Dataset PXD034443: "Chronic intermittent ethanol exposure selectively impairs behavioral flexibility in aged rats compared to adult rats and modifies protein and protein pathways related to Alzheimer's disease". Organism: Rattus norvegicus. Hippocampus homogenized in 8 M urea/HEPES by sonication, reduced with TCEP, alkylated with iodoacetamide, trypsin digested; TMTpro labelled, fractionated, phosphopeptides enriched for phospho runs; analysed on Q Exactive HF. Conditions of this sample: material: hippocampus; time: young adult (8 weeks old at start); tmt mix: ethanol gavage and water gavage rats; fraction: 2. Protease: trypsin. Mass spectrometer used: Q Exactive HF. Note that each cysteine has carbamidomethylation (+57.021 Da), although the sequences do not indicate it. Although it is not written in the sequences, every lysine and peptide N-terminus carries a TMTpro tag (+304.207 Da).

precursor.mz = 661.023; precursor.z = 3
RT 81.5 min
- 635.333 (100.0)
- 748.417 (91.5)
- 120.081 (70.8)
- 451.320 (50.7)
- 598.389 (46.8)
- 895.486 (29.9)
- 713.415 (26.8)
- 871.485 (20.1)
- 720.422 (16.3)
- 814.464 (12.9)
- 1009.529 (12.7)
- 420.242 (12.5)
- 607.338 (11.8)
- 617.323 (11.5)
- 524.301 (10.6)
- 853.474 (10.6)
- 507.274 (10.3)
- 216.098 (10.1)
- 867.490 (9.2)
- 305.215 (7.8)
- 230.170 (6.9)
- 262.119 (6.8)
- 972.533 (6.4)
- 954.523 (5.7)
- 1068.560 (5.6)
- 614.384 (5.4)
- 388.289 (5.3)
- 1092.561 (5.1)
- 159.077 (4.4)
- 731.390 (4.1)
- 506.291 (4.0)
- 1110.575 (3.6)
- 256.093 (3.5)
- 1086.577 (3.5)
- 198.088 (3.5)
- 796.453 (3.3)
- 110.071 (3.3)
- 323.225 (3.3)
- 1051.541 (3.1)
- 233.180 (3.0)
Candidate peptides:
1. DSQLFNTGTDFK	confident
Intensity explained: 93%
Bond coverage: 11 of 11
From protein: Similar to CG31653-PA, isoform CRA_a (Bltp3b, A6IFS5)
Position in protein: 1359-1370
Neutral mass: 1980.047 Da
Order taken from the database: none
Annotated peaks:
| m/z | ion |
|---|---|
| 451.320 | y1 |
| 598.389 | y2 |
| 713.415 | y3 |
| 814.464 | y4 |
| 871.485 | y5 |
| 972.533 | y6 |
| 1086.577 | y7 |
| 617.323 | y8^2 |
| 420.242 | b1 |
| 507.274 | b2 |
| 635.333 | b3 |
| 748.417 | b4 |
| 895.486 | b5 |
| 1009.529 | b6 |
| 1110.575 | b7 |
| 796.453 | y4-H2O |
| 853.474 | y5-H2O |
| 954.523 | y6-H2O |
| 1068.560 | y7-H2O |
| 731.390 | b4-NH3 |
| 1092.561 | b7-H2O |
| 607.338 | a3 |
| 720.422 | a4 |
| 867.490 | a5 |
| 159.077 | int(TG) |
| 198.088 | int(SQ-H2O) |
| 216.098 | int(SQ) |
| 262.119 | int(FN) |
| 120.081 | immonium F |
| 305.215 | tag ion |